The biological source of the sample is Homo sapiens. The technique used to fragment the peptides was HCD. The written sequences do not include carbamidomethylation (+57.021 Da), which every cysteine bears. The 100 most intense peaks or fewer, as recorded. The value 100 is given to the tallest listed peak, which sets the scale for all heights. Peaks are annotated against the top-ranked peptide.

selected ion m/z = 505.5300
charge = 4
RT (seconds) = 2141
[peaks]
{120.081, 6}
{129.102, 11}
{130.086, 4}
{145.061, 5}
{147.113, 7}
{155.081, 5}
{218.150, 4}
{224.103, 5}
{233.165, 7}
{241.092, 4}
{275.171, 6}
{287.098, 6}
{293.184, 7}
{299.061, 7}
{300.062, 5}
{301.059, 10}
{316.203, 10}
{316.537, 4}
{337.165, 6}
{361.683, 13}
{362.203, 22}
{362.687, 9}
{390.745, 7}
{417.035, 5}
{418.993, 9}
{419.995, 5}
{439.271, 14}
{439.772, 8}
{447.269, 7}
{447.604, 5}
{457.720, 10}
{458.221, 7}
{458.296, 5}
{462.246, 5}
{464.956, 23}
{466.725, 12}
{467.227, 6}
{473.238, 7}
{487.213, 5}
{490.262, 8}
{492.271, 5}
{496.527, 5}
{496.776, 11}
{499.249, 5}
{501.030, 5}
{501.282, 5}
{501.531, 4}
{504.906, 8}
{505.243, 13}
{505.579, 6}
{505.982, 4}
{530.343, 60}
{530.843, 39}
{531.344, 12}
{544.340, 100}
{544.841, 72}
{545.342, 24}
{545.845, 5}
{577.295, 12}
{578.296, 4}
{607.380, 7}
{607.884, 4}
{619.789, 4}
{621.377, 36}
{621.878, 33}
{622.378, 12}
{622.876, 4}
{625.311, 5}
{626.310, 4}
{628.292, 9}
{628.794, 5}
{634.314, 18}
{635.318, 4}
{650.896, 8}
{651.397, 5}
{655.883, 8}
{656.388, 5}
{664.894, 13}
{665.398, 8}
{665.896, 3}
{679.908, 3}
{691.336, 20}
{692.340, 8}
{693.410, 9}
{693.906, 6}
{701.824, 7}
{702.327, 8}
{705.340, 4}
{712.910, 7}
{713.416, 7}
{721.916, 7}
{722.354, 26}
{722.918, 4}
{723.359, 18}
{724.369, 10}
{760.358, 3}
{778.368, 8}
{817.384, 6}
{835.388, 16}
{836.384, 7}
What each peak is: 129.102 y1-H2O, 130.086 y1-NH3, 145.061 internal GS, 147.113 y1, 155.081 internal PG, 218.150 y2, 275.171 y3, 293.184 b8+++, 337.165 y8-H2O++, 362.203 y4, 390.745 b7++, 439.271 b8++, 439.772 b8++ 13C, 457.720 y11-H2O++, 458.221 y11-H2O++ 13C, 466.725 y11++, 467.227 y11++ 13C, 473.238 y5-NH3, 490.262 y5, 501.030 p-H2O++++, 501.282 p-H2O++++ 13C, 501.531 p-H2O++++ 13C2, 544.340 b10++, 544.841 b10++ 13C, 545.342 b10++ 13C2, 545.845 b10++ 13C3, 577.295 y6, 578.296 y6 13C, 621.377 b12++, 621.878 b12++ 13C, 622.378 b12++ 13C2, 622.876 b12++ 13C3, 634.314 y7, 635.318 y7 13C, 655.883 b13-H2O++, 656.388 b13-H2O++ 13C, 664.894 b13++, 665.398 b13++ 13C, 665.896 b13++ 13C2, 691.336 y8, 692.340 y8 13C, 693.410 b14++, 693.906 b14++ 13C, 712.910 b15-H2O++, 713.416 b15-H2O++ 13C, 721.916 b15++, 760.358 y9-H2O, 778.368 y9, 817.384 y10-H2O, 835.388 y10, 836.384 y10 13C
Candidate: LGRLPSRPPLPGSGGSQSGAK
P(correct): 0.90
Modified residues: none
Elemental formula: C86H147N29O27
Monoisotopic mass: 2018.1021 Da
Mass error: -5.6 ppm
Share of listed intensity explained: 58%
Cleavages seen: 13 of 20
Precursor neutral mass: 2018.091 Da
Residues whose order the peaks leave open: L1-R7, P9-L10